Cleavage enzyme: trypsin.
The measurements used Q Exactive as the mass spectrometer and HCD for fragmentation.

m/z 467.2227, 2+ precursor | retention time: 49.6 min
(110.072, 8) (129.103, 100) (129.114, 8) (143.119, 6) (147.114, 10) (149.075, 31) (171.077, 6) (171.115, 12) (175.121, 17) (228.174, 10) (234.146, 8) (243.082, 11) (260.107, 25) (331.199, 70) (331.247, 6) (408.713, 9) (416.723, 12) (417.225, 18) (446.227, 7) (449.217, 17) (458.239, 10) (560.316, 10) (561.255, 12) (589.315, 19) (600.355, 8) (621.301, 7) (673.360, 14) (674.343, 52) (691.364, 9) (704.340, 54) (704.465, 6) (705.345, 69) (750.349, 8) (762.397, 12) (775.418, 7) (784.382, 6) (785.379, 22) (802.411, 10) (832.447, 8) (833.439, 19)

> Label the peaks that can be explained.
y1 147.114, y2 234.146, y3 331.199, y4 446.227, y5 561.255, y6 674.343, b2 260.107, y1-18 129.103, y7-18 784.382, y7-17 785.379, b2-17 243.082

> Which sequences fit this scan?
MQLDN(deam)PSK
P(correct): 0.99

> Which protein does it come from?
Acetyl-CoA carboxylase 1 (ACACA, Q13085), residues 818 to 825.

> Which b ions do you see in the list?
b2.

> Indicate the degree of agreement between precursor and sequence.
Against the calculated m/z of 467.2209, the error is +3.8 ppm.